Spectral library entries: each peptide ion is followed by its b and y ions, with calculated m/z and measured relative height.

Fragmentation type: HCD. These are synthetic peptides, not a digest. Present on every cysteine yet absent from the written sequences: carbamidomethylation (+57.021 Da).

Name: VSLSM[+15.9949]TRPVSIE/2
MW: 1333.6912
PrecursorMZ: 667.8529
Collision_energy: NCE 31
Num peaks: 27
148.060 54 y1
187.108 43 b2
261.145 33 y2
300.192 3 b3
348.177 10 y3
387.224 10 b4
396.208 5 b7^2+
401.227 5 y7^2+
444.734 14 b8^2+
494.268 6 b9^2+
518.261 5 y9^2+
537.784 13 b10^2+
544.298 26 y5
574.803 5 y10^2+
618.319 2 y11^2+
635.307 2 b6
700.399 18 y6
791.408 32 b7
801.446 53 y7
888.461 34 b8
948.482 37 y8
987.529 25 b9
1035.514 100 y9
1074.561 40 b10
1148.598 29 y10
1187.645 9 b11
1235.630 28 y11

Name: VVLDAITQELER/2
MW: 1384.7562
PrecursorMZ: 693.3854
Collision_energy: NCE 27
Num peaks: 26
175.119 8 y1
199.144 73 b2
304.162 8 y2
312.228 10 b3
388.201 1 y6^2+
417.246 7 y3
427.255 9 b4
444.743 1 y7^2+
480.261 2 y8^2+
498.292 22 b5
537.775 1 y9^2+
546.288 10 y4
594.317 15 y10^2+
611.376 7 b6
643.851 3 y11^2+
674.347 24 y5
712.424 2 b7
775.394 100 y6
840.483 1 b8
888.479 50 y7
959.516 38 y8
969.525 2 b9
1074.543 72 y9
1082.609 1 b10
1187.627 88 y10
1286.695 3 y11

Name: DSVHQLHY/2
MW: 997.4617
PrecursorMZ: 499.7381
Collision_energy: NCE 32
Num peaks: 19
182.081 25 y1
203.066 34 b2
284.130 17 b5^2+
302.135 2 b3
319.140 76 y2
340.672 1 b6^2+
349.174 100 y5^2+
398.709 28 y6^2+
409.201 31 b7^2+
432.224 26 y3
439.194 31 b4
442.225 21 y7^2+
560.283 26 y4
567.252 62 b5
680.336 45 b6
697.342 57 y5
796.410 8 y6
817.395 4 b7
883.442 1 y7

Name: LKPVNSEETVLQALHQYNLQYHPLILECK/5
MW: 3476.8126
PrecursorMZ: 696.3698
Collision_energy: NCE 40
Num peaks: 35
147.113 28 y1
242.186 30 b2
276.679 1 b5^2+
307.143 100 y2
320.195 1 b6^2+
337.188 1 y8^3+
436.186 20 y3
436.749 6 y7^2+
438.307 5 b4
505.279 5 y8^2+
549.270 32 y4
552.350 2 b5
586.810 1 y9^2+
639.382 2 b6
652.665 3 y15^3+
662.354 16 y5
690.359 4 y16^3+
707.382 2 y11^2+
768.425 5 b7
769.409 5 b20^3+
775.438 7 y6
845.935 3 y13^2+
872.491 58 y7
897.468 7 b8
978.493 2 y15^2+
998.515 5 b9
1009.550 7 y8
1070.554 2 y17^2+
1079.552 4 y27^3+
1097.584 4 b10
1172.613 6 y9
1300.672 2 y10
1409.763 2 b13
1527.799 2 y12
1690.862 2 y13

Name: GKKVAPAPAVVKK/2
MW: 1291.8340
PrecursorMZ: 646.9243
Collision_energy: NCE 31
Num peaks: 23
147.113 7 y1
186.124 24 b2
275.208 16 y2
314.219 22 b3
374.276 7 y3
410.756 3 b9^2+
413.287 43 b4
440.784 2 y9^2+
460.290 6 b10^2+
473.345 2 y4
484.324 56 b5
509.824 3 b11^2+
554.366 38 y11^2+
573.872 5 b12^2+
641.434 16 y6
652.414 5 b7
712.472 4 y7
809.524 100 y8
880.561 84 y9
919.572 8 b10
979.630 51 y10
1018.641 14 b11
1107.725 12 y11

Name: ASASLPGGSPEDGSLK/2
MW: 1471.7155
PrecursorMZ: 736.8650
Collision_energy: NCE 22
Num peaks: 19
147.113 1 y1
159.076 1 b2
230.114 1 b3
317.146 4 b4
430.230 20 b5
522.254 20 y11^2+
527.282 1 b6
578.796 4 y12^2+
622.312 1 y13^2+
657.830 2 y14^2+
701.346 1 y15^2+
728.357 3 b9
745.373 3 y7
832.405 1 y8
889.426 2 y9
946.448 3 y10
1043.500 100 y11
1156.584 1 y12
1243.616 1 y13

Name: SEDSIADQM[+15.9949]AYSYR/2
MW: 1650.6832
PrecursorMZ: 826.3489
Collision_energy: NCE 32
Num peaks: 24
175.119 14 y1
217.082 54 b2
332.109 37 b3
338.182 13 y2
419.141 44 b4
425.214 43 y3
467.708 1 y7^2+
532.225 5 b5
560.740 1 y9^2+
588.278 25 y4
603.262 2 b6
617.282 2 y10^2+
659.315 28 y5
718.289 2 b7
806.350 18 y6
846.348 1 b8
934.409 27 y7
993.383 1 b9
1049.436 49 y8
1064.420 1 b10
1120.473 100 y9
1233.557 11 y10
1320.589 7 y11
1435.616 6 y12

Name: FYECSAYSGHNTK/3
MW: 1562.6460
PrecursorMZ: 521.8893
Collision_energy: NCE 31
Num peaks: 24
147.113 19 y1
248.160 12 y2
250.135 3 y4^2+
278.646 3 y5^2+
311.139 44 b2
322.162 14 y6^2+
362.203 22 y3
403.693 22 y7^2+
439.212 6 y8^2+
440.182 7 b3
482.728 23 y9^2+
499.262 18 y4
556.284 43 y5
562.743 75 y10^2+
600.212 4 b4
627.264 86 y11^2+
643.316 100 y6
687.244 5 b5
708.796 52 y12^2+
758.281 4 b6
806.379 67 y7
877.416 31 y8
964.448 49 y9
1124.479 13 y10

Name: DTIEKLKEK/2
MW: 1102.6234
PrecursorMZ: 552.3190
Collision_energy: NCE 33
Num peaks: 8
147.113 100 y1
217.082 53 b2
444.282 40 y7^2+
494.806 25 y8^2+
517.334 32 y4
645.429 49 y5
774.472 96 y6
887.556 36 y7

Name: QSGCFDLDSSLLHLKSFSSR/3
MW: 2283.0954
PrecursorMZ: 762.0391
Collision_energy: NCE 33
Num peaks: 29
175.119 22 y1
216.098 25 b2
262.151 4 y2
273.119 72 b3
349.183 7 y3
412.735 5 y7^2+
433.150 6 b4
481.264 59 y8^2+
496.251 13 y4
537.806 20 y9^2+
583.283 61 y5
594.348 15 y10^2+
637.864 13 y11^2+
681.380 72 y12^2+
711.378 69 y6
738.894 74 y13^2+
795.436 91 y14^2+
824.462 71 y7
852.949 100 y15^2+
926.484 60 y16^2+
961.521 81 y8
1006.499 9 y17^2+
1035.010 29 y18^2+
1074.605 33 y9
1078.526 16 y19^2+
1187.690 7 y10
1274.722 9 y11
1361.754 10 y12
1476.781 8 y13

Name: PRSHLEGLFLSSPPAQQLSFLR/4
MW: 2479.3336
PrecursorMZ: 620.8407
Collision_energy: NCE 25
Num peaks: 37
175.119 7 y1
288.203 4 y2
318.197 2 y5^2+
360.693 4 b6^2+
382.227 3 y6^2+
384.217 4 b10^3+
389.204 4 b7^2+
435.271 11 y3
445.746 14 b8^2+
446.256 10 y7^2+
474.589 3 b13^3+
506.940 6 b14^3+
519.280 41 b9^2+
522.303 43 y4
530.301 4 y9^2+
530.619 4 b15^3+
573.306 10 b16^3+
575.822 34 b10^2+
578.827 100 y10^2+
615.992 11 b17^3+
619.338 26 b11^2+
622.343 8 y11^2+
635.388 38 y5
662.854 54 b12^2+
711.380 8 b13^2+
722.401 3 y13^2+
759.907 3 b14^2+
763.446 30 y6
777.400 4 b7
795.425 28 b15^2+
795.936 26 y14^2+
852.478 4 y15^2+
859.455 14 b16^2+
891.505 14 y7
923.484 13 b17^2+
962.542 7 y8
1059.595 15 y9